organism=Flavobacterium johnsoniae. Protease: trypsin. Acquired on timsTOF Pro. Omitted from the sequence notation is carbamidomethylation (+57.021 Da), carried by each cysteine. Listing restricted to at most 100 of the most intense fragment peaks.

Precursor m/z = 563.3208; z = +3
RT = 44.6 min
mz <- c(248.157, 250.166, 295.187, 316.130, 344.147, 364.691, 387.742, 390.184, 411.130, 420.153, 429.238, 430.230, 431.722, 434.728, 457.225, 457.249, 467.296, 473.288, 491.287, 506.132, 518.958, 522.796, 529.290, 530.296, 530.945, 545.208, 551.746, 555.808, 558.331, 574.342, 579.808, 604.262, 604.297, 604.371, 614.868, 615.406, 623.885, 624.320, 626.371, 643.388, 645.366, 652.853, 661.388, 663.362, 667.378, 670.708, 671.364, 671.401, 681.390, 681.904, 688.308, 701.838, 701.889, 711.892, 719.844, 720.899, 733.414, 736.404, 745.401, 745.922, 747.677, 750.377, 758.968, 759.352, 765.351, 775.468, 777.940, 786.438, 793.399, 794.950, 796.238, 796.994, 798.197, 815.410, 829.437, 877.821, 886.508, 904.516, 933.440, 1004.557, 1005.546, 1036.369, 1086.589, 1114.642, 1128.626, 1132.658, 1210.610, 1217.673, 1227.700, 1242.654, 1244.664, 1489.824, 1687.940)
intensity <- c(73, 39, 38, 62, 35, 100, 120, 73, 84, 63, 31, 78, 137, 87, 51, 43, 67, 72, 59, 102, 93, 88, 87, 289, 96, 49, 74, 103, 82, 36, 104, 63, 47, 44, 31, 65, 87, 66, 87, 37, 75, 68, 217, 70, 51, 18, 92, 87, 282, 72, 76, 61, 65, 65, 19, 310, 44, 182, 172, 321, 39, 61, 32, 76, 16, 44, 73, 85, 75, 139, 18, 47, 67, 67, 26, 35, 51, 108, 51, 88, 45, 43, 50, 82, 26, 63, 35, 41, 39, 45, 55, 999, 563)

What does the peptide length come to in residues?
Peptide length = 15 residues.

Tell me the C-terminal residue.
Lysine, symbol K.

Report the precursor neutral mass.
From (m/z − 1.00728) × 3 we get 1686.941 Da.

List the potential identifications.
VVEDIKTELGLKDTK [99%]

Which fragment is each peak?
y2 (248.157), y4 (491.287), y5 (604.371), y6 (661.388), y7++ (387.742), y9 (1004.557), y10 (1132.658), y13 (1489.824), y13++ (745.401), y14++ (794.950), y14+++ (530.296), b13++ (720.899), y6-H2O (643.388), y10-H2O (1114.642), y11-NH3++ (614.868), y13-H2O++ (736.404), y14-NH3++ (786.438), b6-NH3 (667.378), b13-H2O++ (711.892), precursor (1687.940), int VED (344.147)